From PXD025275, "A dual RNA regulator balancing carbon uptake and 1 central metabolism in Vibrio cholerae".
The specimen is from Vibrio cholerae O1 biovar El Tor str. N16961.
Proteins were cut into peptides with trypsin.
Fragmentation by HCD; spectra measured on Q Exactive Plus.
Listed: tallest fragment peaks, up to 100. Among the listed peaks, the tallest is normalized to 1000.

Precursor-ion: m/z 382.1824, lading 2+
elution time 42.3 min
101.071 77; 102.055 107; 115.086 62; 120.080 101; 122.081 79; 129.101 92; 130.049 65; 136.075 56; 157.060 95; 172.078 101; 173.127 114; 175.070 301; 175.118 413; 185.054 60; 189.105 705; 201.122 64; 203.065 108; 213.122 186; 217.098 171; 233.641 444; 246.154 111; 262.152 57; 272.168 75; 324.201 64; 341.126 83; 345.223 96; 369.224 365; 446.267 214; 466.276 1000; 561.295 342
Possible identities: {"DSDTVAR": "99%"}
Mods: none; Elemental formula: C29H50N10O14; Precursor error: -0.7 ppm; Cleavages seen: 5 of 6; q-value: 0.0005; Protein match: diguanylate cyclase (VC_0900, Q9KTK2); Protein positions: 435-441; Species: Vibrio cholerae; Neutral mass: 762.350 Da; Order not fixed by the main ion series: D1-S2
Peak annotations: 175.070 -> a2+, 175.118 -> y1+, 185.054 -> b2-H2O+, 203.065 -> b2+, 246.154 -> y2+, 345.223 -> y3+, 446.267 -> y4+, 561.295 -> y5+